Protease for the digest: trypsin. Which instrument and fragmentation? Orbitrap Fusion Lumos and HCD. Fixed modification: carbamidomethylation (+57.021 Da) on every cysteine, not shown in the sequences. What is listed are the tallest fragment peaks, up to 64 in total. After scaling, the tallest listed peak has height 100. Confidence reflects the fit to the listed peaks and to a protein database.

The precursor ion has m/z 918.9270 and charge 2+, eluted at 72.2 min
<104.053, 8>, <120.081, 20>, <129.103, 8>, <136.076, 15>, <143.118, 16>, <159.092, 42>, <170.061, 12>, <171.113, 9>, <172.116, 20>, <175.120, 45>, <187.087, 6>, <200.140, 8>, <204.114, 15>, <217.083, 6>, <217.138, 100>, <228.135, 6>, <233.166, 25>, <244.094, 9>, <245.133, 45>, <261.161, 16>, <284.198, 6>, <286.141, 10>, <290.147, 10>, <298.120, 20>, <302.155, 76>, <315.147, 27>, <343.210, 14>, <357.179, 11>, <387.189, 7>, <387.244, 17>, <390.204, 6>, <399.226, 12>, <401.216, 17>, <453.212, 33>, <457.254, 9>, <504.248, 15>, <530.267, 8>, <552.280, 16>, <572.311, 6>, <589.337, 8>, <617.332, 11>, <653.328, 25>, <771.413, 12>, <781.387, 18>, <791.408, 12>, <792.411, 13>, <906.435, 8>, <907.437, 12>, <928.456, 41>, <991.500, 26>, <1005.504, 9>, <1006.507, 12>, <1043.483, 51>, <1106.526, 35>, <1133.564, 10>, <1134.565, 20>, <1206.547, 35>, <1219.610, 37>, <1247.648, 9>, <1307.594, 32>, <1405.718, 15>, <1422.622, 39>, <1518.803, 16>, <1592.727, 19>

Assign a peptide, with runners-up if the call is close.
MLGLDTYDFQTVYDR
Est. probability: 99%

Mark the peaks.
104.053 Imm-M, 120.081 Imm-F, 136.076 Imm-Y, 143.118 internal LG-CO, 171.113 internal LG, 175.120 y1, 217.083 internal DT, 217.138 a2, 245.133 b2, 284.198 internal LGL, 286.141 internal GLD, 290.147 y2, 302.155 b3, 387.189 internal GLDT, 399.226 internal LGLD, 453.212 y3, 530.267 b5, 552.280 y4, 653.328 y5, 781.387 y6, 928.456 y7, 1043.483 y8, 1206.547 y9, 1307.594 y10, 1422.622 y11, 1592.727 y13

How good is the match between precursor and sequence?
Theory gives m/z 918.9273; the error is then -0.3 ppm.